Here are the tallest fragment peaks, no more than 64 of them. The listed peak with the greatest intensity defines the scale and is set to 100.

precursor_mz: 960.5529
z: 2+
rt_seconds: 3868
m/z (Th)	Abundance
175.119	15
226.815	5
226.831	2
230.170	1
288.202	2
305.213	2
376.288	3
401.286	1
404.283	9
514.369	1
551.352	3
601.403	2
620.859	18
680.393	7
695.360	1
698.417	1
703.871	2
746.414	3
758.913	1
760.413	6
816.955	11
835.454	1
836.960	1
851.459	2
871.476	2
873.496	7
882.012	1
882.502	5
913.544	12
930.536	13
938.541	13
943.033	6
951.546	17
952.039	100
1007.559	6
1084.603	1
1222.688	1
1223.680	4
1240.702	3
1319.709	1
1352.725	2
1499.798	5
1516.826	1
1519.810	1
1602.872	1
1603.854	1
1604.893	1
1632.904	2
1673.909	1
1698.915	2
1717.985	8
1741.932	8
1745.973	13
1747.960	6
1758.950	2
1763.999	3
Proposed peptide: (+304.21)-VFEGNRPTNSILLR (99%)
Mods: a TMTpro tag on the N-terminus | Molecular formula: C79[13C]7H143N23[15N]2O24 | Calculated mass: 1919.0913 Da | Intensity explained: 77% | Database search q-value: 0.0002 | Residues whose order the peaks leave open: G4-N5, P7-N9
Assignments:
952.039  precursor-NH3^2
620.859  y11^2
951.546  precursor-H2O^2
175.119  y1
1745.973  b13
913.544  y8
816.955  b12^2
404.283  b1
1717.985  a13
873.496  b13^2
680.393  b3
760.413  b11^2
1007.559  b6
1499.798  y13-NH3
1223.680  y11-NH3
551.352  b2
1240.702  y11
376.288  a1
1632.904  b12
305.213  intact tag
288.202  y2
601.403  y5
1352.725  y12-NH3
851.459  b5
703.871  b10^2
698.417  y6-NH3
1519.810  b11
695.360  b10-NH3^2
1222.688  y11-H2O
758.913  y13^2
514.369  y4
1516.826  y13
1319.709  b9
401.286  y3

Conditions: Cleaved with trypsin. The instrument was Orbitrap Fusion Lumos.